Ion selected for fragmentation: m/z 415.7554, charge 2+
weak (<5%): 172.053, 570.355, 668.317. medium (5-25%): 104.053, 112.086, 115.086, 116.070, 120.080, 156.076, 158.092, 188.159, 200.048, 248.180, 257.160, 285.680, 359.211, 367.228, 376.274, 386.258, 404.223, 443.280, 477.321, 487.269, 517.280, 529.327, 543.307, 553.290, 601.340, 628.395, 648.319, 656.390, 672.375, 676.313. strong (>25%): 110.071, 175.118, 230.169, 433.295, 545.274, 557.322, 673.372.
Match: [TMT6plex]-GGVGGVR [0.60]; else [TMT6plex]-GVGAAAR [0.15]
More than one peptide fits the precursor and some of the fragments.
Observed mass: 829.496 Da
Peak labels, assuming the first: immonium R-NH3 (112.086) | y1-NH3+ (158.092) | y1+ (175.118) | whole tag (230.169) | y2-NH3+ (257.160) | b3+ (443.280) | a5+ (529.327) | b5+ (557.322) | a6+ (628.395) | b6+ (656.390)

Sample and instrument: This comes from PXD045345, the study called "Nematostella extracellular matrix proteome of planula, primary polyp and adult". This sample is of Nematostella vectensis origin. Conditions of this sample: material: decellularized mesoglea (extracellular matrix). For digestion, trypsin was used. Spectrometer: Q Exactive.